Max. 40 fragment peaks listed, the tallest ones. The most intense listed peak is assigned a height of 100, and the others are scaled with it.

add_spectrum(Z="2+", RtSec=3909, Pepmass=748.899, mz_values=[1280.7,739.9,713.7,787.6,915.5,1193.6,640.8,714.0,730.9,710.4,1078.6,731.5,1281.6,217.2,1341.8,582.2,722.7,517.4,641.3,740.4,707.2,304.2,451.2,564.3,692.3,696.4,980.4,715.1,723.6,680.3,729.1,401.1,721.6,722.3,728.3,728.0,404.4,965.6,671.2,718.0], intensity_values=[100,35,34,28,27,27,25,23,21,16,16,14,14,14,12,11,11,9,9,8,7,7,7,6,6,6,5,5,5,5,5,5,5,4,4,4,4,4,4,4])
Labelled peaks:
mz,ion
217.2,y(2)
304.2,y(3)
582.2,y(5)
710.4,y(6)
980.4,y(9)
404.4,b(1)
517.4,b(2)
787.6,b(5)
915.5,b(6)
1078.6,b(7)
1193.6,b(8)
1280.7,b(9)
401.1,y(4)-H2O
564.3,y(5)-H2O
692.3,y(6)-H2O
739.9,prec-H2O++
1281.6,b(9) M+1
Ranking:
- [+304.2071]-VINGVQYDSPT | 99%
PTMs: a TMTpro tag on the N-terminus
Theoretical neutral mass: 1495.7843 Da
Explained intensity: 59%
Cleavages seen: 7 of 10
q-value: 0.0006
Protein: Neutral metalloproteinase (KY5_5586c, A0A291QGJ2)
Residues: 476-486
Protein's organism: Streptomyces formicae
Termini: one end was not made by the enzyme
Order taken from the database: N3-V5, P10-T11

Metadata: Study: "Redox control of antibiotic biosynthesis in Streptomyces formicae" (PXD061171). Sample: Streptomyces formicae. Sample details: material: whole-cell biomass; medium: SFM agar; time: 5 days growth. Protease for the digest: trypsin. The mass spectrometer used was Orbitrap Eclipse, with CID as the fragmentation method. MS2 resolution: low (0.5 m/z tolerance).